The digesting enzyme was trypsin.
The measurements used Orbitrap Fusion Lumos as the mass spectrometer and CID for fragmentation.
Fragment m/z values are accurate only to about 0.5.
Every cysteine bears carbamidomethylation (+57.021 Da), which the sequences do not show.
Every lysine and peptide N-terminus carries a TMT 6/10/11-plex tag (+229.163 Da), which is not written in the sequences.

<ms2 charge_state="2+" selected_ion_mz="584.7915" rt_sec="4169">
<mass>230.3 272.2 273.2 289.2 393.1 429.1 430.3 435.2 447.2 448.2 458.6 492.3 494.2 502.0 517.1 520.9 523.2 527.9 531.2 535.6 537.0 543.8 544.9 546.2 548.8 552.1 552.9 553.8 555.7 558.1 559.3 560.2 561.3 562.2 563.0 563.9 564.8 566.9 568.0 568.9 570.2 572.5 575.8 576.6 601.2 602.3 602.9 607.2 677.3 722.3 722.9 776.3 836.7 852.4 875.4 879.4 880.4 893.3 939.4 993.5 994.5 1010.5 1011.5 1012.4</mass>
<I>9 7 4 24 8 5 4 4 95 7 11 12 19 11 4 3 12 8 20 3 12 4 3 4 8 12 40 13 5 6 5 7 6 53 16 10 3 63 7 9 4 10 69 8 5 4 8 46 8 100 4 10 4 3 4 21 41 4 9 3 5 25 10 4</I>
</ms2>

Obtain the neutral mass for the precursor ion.
The neutral mass is 1167.568 Da, from (m/z − 1.00728) × 2.

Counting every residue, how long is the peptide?
Length: 8 residues.

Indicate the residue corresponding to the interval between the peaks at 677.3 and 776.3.
Taking the difference yields 99.0, in agreement with valine (V), residue mass 99.1.

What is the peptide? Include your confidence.
YVDDNGTR
Probability correct: 0.99

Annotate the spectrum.
* 722.3 = b4
* 447.2 = y4
* 575.8 = parent-H2O++
* 562.2 = y5
* 607.2 = b3
* 563.0 = y5 isotope
* 492.3 = b2
* 776.3 = y7
* 393.1 = b1
* 677.3 = y6
* 448.2 = y4 isotope
* 994.5 = b7
* 429.1 = y4-H2O
* 893.3 = b6
* 875.4 = b6-H2O

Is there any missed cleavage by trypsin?
None were missed.

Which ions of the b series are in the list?
b1, b2, b3, b4, b6 and b7.